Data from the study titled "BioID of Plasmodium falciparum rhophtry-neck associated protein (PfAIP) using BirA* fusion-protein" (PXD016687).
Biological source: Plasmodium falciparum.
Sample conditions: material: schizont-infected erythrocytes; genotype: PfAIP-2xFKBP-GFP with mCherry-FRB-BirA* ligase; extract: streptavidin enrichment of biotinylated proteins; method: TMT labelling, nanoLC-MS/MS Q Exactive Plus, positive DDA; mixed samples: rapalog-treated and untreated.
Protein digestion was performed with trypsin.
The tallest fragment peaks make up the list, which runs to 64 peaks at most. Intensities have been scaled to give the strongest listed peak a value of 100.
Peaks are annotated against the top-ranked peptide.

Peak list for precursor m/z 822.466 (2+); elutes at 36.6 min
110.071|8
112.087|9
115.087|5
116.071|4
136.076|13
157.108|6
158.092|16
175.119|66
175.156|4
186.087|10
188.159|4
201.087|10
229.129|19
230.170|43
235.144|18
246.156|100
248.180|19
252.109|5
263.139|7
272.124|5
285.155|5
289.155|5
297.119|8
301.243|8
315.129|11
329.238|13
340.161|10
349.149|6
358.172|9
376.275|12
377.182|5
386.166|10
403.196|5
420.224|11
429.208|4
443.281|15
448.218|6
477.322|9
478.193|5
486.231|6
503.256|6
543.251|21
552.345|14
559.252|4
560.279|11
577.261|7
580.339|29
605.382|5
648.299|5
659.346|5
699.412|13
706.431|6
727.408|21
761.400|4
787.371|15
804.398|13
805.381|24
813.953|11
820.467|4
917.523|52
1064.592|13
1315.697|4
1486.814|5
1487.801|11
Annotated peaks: 376.275 (y1) | 477.322 (y2) | 605.382 (y3) | 706.431 (y4) | 820.467 (y5) | 917.523 (y6) | 1064.592 (y7) | 1315.697 (y9) | 329.238 (b1) | 443.281 (b2) | 580.339 (b3) | 727.408 (b4) | 301.243 (a1) | 552.345 (a3) | 699.412 (a4) | 813.953 (precursor-NH3++) | 110.071 (imm H) | 230.170 (intact tag)
Top candidate: (+229.16)-VNHFPNTQTK(+229.16) (99%)
Molecular formula: C68[13C]8H120N18[15N]2O20; Theoretical neutral mass: 1642.9197 Da; Intensity explained: 33%; Bonds covered: 9 of 9; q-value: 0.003; Species: Plasmodium falciparum; Stretches of unproven order: none